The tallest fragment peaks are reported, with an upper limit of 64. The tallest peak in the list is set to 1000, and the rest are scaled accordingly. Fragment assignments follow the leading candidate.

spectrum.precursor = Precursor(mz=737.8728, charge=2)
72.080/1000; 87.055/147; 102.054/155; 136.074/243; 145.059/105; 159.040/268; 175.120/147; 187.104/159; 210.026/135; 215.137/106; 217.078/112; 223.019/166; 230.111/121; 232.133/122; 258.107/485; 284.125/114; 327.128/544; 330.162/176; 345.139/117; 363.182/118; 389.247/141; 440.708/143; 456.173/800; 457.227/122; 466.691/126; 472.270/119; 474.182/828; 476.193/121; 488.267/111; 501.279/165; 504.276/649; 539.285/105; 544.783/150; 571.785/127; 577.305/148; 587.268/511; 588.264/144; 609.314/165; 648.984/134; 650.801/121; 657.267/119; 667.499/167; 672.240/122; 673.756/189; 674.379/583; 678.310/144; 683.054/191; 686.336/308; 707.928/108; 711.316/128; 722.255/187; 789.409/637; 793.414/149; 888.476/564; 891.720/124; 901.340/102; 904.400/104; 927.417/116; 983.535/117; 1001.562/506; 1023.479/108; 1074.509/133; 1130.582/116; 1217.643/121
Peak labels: 72.08 imm V; 474.18 b4; 456.17 b4-H2O; 504.28 y4; 789.41 y7; 674.38 y6; 888.48 y8; 327.13 b3-H2O; 587.27 b5; 1001.56 y9; 258.11 b2; 686.34 b6; 159.04 b1; 501.28 y9(2+); 609.31 y11(2+); 102.05 imm E; 175.12 y1; 389.25 y3; 457.23 internal ELVD; 1217.64 y11; 230.11 a2; 345.14 b3; 983.54 y9-H2O; 215.14 internal TL
Rank 1: (carb)-DVSELVDGIDTLR
Est. probability: 90%
Chemical formula: C61H103N17O25
Theoretical neutral mass: 1473.7311 Da
Protein: Gas vesicle protein C (gvpC, Q02228)
Location: 40-52
Organism: Haloferax mediterranei
Stretches of unproven order: G8-I9, T11-L12

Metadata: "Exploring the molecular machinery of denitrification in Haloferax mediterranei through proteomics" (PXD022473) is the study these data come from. The sample under study is from Haloferax mediterranei ATCC 33500. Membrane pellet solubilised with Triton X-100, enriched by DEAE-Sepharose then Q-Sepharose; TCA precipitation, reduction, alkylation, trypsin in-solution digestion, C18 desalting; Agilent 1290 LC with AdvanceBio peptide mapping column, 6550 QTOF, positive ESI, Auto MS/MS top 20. Conditions of this sample: strain: R-4 (ATCC 33500); material: membrane fraction (detergent micelles); genotype: wild type; treatment: anaerobic with 50 mM nitrate (denitrifying); time: 6 days anaerobic incubation; medium: 20% salt water with 0.5% yeast extract; extract: Triton X-100 solubilised membrane proteins; method: reversed-phase peptide LC, positive ESI QTOF, Auto MS/MS. For digestion, trypsin was used. These are CID spectra.